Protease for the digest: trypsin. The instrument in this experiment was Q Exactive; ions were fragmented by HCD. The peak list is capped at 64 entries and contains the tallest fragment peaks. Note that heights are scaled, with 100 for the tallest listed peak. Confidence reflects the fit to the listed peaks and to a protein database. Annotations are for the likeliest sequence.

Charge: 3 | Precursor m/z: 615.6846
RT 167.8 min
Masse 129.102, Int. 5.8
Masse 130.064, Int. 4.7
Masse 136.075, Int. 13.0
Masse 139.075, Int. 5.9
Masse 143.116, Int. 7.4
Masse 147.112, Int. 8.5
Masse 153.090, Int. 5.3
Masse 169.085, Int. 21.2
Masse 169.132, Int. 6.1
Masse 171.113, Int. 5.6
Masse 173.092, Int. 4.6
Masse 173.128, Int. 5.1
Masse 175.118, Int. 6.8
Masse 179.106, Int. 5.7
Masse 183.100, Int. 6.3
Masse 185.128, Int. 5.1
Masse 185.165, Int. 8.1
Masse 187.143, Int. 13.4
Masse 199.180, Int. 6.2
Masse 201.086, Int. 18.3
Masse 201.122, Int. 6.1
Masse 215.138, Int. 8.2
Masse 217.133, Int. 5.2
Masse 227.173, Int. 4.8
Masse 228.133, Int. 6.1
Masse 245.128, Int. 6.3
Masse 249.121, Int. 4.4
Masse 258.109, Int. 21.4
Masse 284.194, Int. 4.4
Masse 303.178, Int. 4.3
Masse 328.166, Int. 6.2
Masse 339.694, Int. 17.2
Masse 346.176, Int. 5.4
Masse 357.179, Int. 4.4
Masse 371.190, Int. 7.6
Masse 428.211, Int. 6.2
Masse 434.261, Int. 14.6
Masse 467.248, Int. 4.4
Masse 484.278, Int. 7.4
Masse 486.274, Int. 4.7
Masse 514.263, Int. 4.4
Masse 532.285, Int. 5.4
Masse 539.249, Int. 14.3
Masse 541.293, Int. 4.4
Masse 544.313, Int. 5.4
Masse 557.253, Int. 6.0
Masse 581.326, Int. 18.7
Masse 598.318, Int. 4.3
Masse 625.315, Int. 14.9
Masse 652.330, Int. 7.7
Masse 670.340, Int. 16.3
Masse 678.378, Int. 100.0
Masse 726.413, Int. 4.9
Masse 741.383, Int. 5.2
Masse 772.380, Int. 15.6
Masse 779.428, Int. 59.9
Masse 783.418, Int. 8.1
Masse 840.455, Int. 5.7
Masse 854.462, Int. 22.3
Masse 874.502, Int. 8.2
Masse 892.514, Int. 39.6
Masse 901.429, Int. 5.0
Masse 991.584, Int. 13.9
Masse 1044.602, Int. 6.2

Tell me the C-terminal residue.
K = lysine.

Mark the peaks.
y1-H2O at 129.102, AV-CO internal at 143.116, y1 at 147.112, AV internal at 171.113, a2 at 173.092, LA internal at 185.128, LT-CO internal at 187.143, LL-CO internal at 199.180, b2 at 201.086, LT internal at 215.138, PF-CO internal at 217.133, LL internal at 227.173, VQ internal at 228.133, PF internal at 245.128, FT internal at 249.121, QE internal at 258.109, LAV internal at 284.194, TPF-H2O internal at 328.166, y6^2 at 339.694, TPF internal at 346.176, QEL internal at 371.190, b4 at 428.211, y4 at 434.261, QELL internal at 484.278, b5-H2O at 539.249, b5 at 557.253, y5 at 581.326, b6-H2O at 652.330, b6 at 670.340, y6 at 678.378, y7 at 779.428, b7 at 783.418, b8 at 854.462, y8-H2O at 874.502, y8 at 892.514, y9 at 991.584, y10-H2O at 1044.602

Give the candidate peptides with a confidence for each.
EAVQELLAVLTPFTSVK
Confidence in the match: confident

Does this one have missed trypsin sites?
Zero missed sites.

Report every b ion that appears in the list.
b2, b4, b5, b6, b7 and b8.